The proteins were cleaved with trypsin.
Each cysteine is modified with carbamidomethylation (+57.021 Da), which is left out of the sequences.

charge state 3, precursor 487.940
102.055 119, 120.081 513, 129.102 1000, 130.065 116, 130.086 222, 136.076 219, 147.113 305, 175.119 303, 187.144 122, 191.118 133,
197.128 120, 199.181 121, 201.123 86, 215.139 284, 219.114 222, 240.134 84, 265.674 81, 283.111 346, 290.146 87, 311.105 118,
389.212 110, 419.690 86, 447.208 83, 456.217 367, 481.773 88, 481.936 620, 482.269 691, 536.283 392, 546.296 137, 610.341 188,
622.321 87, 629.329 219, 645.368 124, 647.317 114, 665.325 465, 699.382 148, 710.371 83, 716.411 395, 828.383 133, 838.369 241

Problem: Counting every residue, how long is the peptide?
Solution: It contains 12 residues.

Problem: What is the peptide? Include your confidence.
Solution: ELKEFVADRLNK
Est. probability: 99%
Also possible: none

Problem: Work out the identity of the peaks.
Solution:
102.055 → a1
120.081 → immonium F
129.102 → y1-H2O
130.086 → y1-NH3
147.113 → y1
215.139 → a2
265.674 → y4++
481.773 → y8++
481.936 → precursor-H2O+++
482.269 → precursor-NH3+++
536.283 → b9-NH3++
546.296 → y9++
610.341 → y10++
629.329 → b5-H2O
645.368 → y5
699.382 → y6-NH3
716.411 → y6

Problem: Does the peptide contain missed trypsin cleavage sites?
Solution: The sequence shows 2: after K3 and R9.